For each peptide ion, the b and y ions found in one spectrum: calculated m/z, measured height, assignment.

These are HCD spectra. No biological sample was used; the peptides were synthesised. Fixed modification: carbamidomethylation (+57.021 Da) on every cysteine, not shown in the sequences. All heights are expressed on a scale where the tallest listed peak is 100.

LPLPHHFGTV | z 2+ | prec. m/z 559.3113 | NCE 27
118.086	2	y1
211.144	58	b2
219.134	6	y2
276.155	2	y3
324.228	21	b3
348.203	2	b6^2
397.701	16	y7^2
421.281	1	b4
421.737	4	b7^2
423.224	3	y4
450.248	6	b8^2
454.243	12	y8^2
500.772	15	b9^2
502.769	80	y9^2
558.340	4	b5
560.283	17	y5
695.399	10	b6
697.342	10	y6
794.394	100	y7
842.467	5	b7
899.489	4	b8
907.478	24	y8
1000.536	2	b9
1004.531	14	y9

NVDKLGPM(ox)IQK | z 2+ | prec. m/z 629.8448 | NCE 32
147.113	23	y1
214.119	57	b2
275.171	20	y2
329.146	20	b3
388.255	17	y3
436.221	3	b8^2
457.241	11	b4
465.776	17	y8^2
523.289	31	y9^2
535.291	4	y4
570.325	34	b5
572.823	11	y10^2
627.346	14	b6
632.344	27	y5
689.365	100	y6
802.449	59	y7
871.434	10	b8
930.544	22	y8
984.518	8	b9
1045.571	60	y9
1112.577	7	b10

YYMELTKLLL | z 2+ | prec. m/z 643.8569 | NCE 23
132.102	23	y1
245.186	26	y2
327.134	79	b2
358.270	3	y3
458.174	14	b3
465.225	6	b7^2
480.794	17	y8^2
486.365	13	y4
521.768	23	b8^2
562.325	5	y9^2
578.310	17	b9^2
587.217	16	b4
587.413	29	y5
700.301	12	b5
700.497	30	y6
801.349	10	b6
829.539	44	y7
929.444	19	b7
960.580	100	y8
1042.528	85	b8
1123.643	10	y9
1155.612	37	b9

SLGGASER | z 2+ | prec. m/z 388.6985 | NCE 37
175.119	77	y1
201.123	17	b2
258.145	3	b3
304.162	18	y2
315.166	4	b4
391.194	8	y3
462.231	3	y4
519.252	9	y5
576.274	100	y6

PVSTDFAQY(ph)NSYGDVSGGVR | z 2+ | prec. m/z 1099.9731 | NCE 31
175.119	17	y1
197.128	53	b2
284.160	45	b3
388.230	31	y4
475.262	60	y5
500.235	73	b5
574.331	63	y6
647.304	16	b6
746.379	70	y8
846.399	9	b8
909.442	16	y9
996.474	17	y10
1110.517	39	y11
1353.547	100	y12
1552.643	67	y14

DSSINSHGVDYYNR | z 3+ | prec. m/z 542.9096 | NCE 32
175.119	37	y1
203.066	32	b2
226.616	1	y3^2
289.162	9	y2
290.098	6	b3
399.672	2	b8^2
452.225	23	y3
512.236	74	y8^2
555.752	31	y9^2
604.257	28	b6
612.773	98	y10^2
615.289	50	y4
669.315	55	y11^2
712.831	100	y12^2
730.315	53	y5
756.347	18	y13^2
829.384	18	y6
886.405	91	y7
897.406	3	b9
1023.464	21	y8
1110.496	7	y9
1224.539	8	y10

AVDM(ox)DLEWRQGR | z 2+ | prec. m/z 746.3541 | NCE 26
472.757	100	y7^2
603.788	88	y9^2
702.379	25	y5

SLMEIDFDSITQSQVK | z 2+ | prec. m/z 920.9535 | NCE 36
147.113	17	y1
201.123	100	b2
246.181	16	y2
332.164	38	b3
374.240	9	y3
461.206	30	b4
461.272	47	y4
589.330	23	y5
690.378	56	y6
803.462	11	y7
890.494	27	y8
1005.521	28	y9
1152.589	19	y10
1267.616	37	y11
1380.701	9	y12
1509.743	3	y13

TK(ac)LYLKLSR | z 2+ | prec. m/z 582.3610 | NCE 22
175.119	11	y1
262.151	12	y2
272.160	77	b2
375.235	18	y3
385.245	43	b3
446.784	15	y7^2
503.330	23	y4
531.837	15	y8^2
548.308	12	b4
616.414	24	y5
661.392	9	b5
779.477	60	y6
892.561	100	y7
902.571	11	b7

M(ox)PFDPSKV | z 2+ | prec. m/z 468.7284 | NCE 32
118.086	15	y1
215.637	8	y4^2
245.095	21	b2
246.181	34	y2
333.213	9	y3
392.164	14	b3
395.211	21	y7^2
430.266	100	y4
507.191	29	b4
545.293	16	y5
691.276	14	b6
692.361	14	y6
789.414	18	y7

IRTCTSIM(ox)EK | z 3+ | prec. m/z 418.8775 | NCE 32
147.113	21	y1
186.124	1	b3^2
212.099	2	y3^2
266.139	5	b4^2
268.641	5	y4^2
270.192	34	b2
276.155	28	y2
312.157	2	y5^2
316.663	2	b5^2
371.240	28	b3
423.191	100	y3
531.271	50	b4
536.275	64	y4
571.271	15	y9^2
623.307	58	y5
632.318	17	b5
719.350	17	b6
724.355	12	y6
832.435	1	b7

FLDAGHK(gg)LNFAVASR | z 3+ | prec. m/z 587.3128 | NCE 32
175.119	31	y1
261.160	40	b2
262.151	10	y2
333.188	40	y3
376.187	15	b3
432.257	45	y4
503.294	65	y5
628.847	33	y10^2
650.362	41	y6
657.357	22	y11^2
692.876	32	y12^2
750.389	100	y13^2
764.405	50	y7
806.931	25	y14^2
877.489	41	y8
883.442	11	b7
1119.627	23	y9